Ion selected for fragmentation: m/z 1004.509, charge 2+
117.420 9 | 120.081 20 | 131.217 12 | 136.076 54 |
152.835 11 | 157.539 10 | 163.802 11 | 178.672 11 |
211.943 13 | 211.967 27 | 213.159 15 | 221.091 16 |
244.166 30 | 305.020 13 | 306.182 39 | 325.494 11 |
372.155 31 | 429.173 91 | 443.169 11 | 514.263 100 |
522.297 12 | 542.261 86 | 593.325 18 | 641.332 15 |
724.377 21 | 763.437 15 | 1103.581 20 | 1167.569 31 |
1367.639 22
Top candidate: [Gln->pyro-Glu]-QPYGIVTVAM[Oxidation]GEGIADLFK
Match confidence: 90%
Mods: cyclisation to pyroglutamate on the N-terminus and oxidation on M10; Calculated mass: 2007.0023 Da; Bonds covered: 8 of 18; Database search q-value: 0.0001; Taxon: Bacillus subtilis; Neutral mass: 2007.003 Da
Peak identities:
* 120.081 = imm F
* 136.076 = imm Y
* 213.159 = IV internal
* 221.091 = YG internal
* 372.155 = b3
* 429.173 = b4
* 514.263 = a5
* 522.297 = y4
* 542.261 = b5
* 593.325 = y5
* 641.332 = b6
* 724.377 = b7-H2O
* 763.437 = y7
* 1103.581 = y11-CH4SO
* 1167.569 = y11

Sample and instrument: The analysed material came from Bacillus subtilis subsp. subtilis str. 168. Conditions of this sample: strain: 168. Protease: trypsin. Run on Q Exactive.